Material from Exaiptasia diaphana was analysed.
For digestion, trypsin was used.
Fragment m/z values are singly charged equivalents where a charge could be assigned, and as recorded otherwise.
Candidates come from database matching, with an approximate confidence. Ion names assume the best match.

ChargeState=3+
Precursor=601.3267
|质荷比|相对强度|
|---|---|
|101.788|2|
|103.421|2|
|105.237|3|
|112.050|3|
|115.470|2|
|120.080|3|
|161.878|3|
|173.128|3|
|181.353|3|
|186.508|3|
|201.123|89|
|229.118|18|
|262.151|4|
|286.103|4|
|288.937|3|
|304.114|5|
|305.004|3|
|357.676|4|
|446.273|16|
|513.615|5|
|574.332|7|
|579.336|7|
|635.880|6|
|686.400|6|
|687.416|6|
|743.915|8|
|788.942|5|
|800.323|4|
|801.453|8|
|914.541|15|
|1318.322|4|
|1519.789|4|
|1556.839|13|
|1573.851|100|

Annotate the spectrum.
ion	m/z
y2 +SR	262.151
y4 +AL	446.273
y5 +Q	574.332
y6 +L	687.416
y7 +N	801.453
y8 +L	914.541
y10²⁺ +DK	579.336
y11²⁺ +I	635.880
y12²⁺ +T	686.400
y13²⁺ +D	743.915
y14 +S	1573.851
b2 +DL	229.118
y14-NH3	1556.839
a2	201.123
internal-SDT-H2O	286.103
internal-SDT	304.114

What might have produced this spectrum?
DLSDTIDKLNLQALSR
Conf.: 99%
Competing matches: n/a

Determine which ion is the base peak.
m/z 1573.851 corresponds to y14, i.e. the last 14 residues (SDTIDKLNLQALSR), charge 1+.

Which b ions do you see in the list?
b2.